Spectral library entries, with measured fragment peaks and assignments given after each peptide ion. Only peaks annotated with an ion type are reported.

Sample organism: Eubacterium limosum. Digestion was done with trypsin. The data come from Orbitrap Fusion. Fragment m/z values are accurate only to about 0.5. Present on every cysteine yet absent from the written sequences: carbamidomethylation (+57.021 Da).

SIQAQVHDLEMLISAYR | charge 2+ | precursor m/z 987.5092
- 496.25 = 27.7 "y4"
- 609.38 = 23.9 "y5 or b6-H2O"
- 627.38 = 6.4 "b6"
- 722.37 = 15.8 "y6"
- 764.50 = 10.6 "b7"
- 779.11 = 10.2 "y13-H2O²⁺"
- 823.65 = 21.8 "y14²⁺"
- 853.56 = 24.0 "y7"
- 854.46 = 11.2 "y7 iso1"
- 887.73 = 14.0 "y15²⁺"
- 944.27 = 5.6 "y16²⁺"
- 978.76 = 34.3 "p-H2O²⁺"
- 1095.64 = 19.8 "y9"
- 1121.60 = 16.7 "b10"
- 1122.59 = 7.2 "b10 iso1"
- 1210.70 = 34.0 "y10"
- 1211.72 = 25.0 "y10 iso1"
- 1252.59 = 9.3 "b11"
- 1253.56 = 7.3 "b11 iso1"
- 1347.73 = 100.0 "y11"
- 1348.78 = 73.5 "y11 iso1"
- 1365.74 = 14.1 "b12"
- 1366.74 = 12.2 "b12 iso1"
- 1446.77 = 36.5 "y12"
- 1447.74 = 25.1 "y12 iso1"
- 1478.79 = 27.8 "b13"
- 1479.88 = 20.3 "b13 iso1"
- 1574.96 = 7.1 "y13"
- 1645.96 = 8.9 "y14"
- 1646.93 = 6.2 "y14 iso1"
Probability correct: 99%

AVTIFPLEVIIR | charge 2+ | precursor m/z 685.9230
- 254.10 = 11.0 "b3-H2O"
- 272.15 = 7.6 "b3"
- 288.17 = 2.7 "y2"
- 357.25 = 4.5 "a4"
- 367.21 = 18.4 "b4-H2O"
- 385.23 = 16.7 "b4"
- 401.35 = 8.1 "y3"
- 500.40 = 7.2 "y4"
- 504.27 = 6.1 "a5"
- 514.29 = 29.2 "b5-H2O"
- 515.37 = 4.6 "b5-H2O iso1"
- 532.31 = 32.5 "b5"
- 533.17 = 7.6 "b5 iso1"
- 601.06 = 50.0 "y10²⁺"
- 650.49 = 3.0 "y11²⁺"
- 677.13 = 67.5 "p-H2O²⁺"
- 839.57 = 100.0 "y7"
- 840.54 = 37.2 "y7 iso1"
- 970.57 = 5.7 "b9"
- 986.60 = 88.3 "y8"
- 987.61 = 37.8 "y8 iso1"
- 1083.71 = 3.1 "b10"
- 1099.68 = 12.3 "y9"
- 1100.84 = 4.8 "y9 iso1"
- 1196.71 = 3.0 "b11"
- 1200.81 = 8.8 "y10"
- 1201.86 = 5.9 "y10 iso1"
Probability correct: 99%

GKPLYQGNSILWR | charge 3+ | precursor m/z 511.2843
- 186.14 = 29.4 "b2"
- 335.25 = 4.9 "b6-H2O²⁺"
- 344.35 = 9.1 "b6²⁺"
- 361.20 = 20.0 "y2"
- 362.15 = 4.7 "y2 iso1"
- 379.33 = 4.9 "b4-NH3"
- 396.29 = 6.2 "b4"
- 429.91 = 4.6 "b8²⁺"
- 473.34 = 11.6 "b9²⁺"
- 474.32 = 76.5 "y3"
- 475.38 = 23.7 "y3 iso1"
- 487.48 = 15.7 "y8²⁺"
- 505.42 = 84.3 "p-H2O³⁺"
- 529.97 = 17.7 "b10²⁺"
- 569.00 = 23.0 "y9²⁺"
- 586.50 = 7.6 "b11²⁺"
- 587.39 = 15.6 "y4"
- 656.38 = 4.9 "y5-H2O"
- 673.81 = 73.8 "y11²⁺"
- 674.49 = 100.0 "y5"
- 675.49 = 7.7 "y5 iso1"
- 687.42 = 6.5 "b6"
- 845.57 = 6.6 "y7"
- 858.39 = 4.7 "b8"
Probability correct: 99%